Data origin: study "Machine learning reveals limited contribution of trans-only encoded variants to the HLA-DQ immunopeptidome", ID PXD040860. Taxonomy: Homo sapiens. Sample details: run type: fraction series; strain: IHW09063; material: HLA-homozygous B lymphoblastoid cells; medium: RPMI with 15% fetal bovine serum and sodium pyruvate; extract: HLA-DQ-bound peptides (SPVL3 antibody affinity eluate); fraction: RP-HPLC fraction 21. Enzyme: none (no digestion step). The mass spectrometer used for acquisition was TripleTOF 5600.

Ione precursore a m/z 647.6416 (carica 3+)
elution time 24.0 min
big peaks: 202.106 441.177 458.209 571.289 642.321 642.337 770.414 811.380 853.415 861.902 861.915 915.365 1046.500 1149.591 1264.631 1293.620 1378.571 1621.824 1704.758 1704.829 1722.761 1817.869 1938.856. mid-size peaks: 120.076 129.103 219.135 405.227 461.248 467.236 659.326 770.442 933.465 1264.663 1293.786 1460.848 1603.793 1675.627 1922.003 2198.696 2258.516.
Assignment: DRADLAKYICDNQDTIS
Reliability: 99%
Other possibilities: none close
Mods: none
Theoretical neutral mass: 1939.8946 Da
Mass error: +4.3 ppm
Intensity explained: 51%
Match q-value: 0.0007
Observed mass: 1939.903 Da
Explained peaks:
- 219.135: y2
- 441.177: b4-NH3
- 458.209: b4
- 467.236: b8++
- 571.289: b5
- 642.321: b6
- 659.326: y6-H2O
- 770.414: b7
- 811.380: b14++
- 853.415: b15-NH3++
- 861.902: b15++
- 933.465: b8
- 1149.591: b10
- 1264.631: b11
- 1704.758: b15-H2O
- 1722.761: b15
- 1817.869: b16-H2O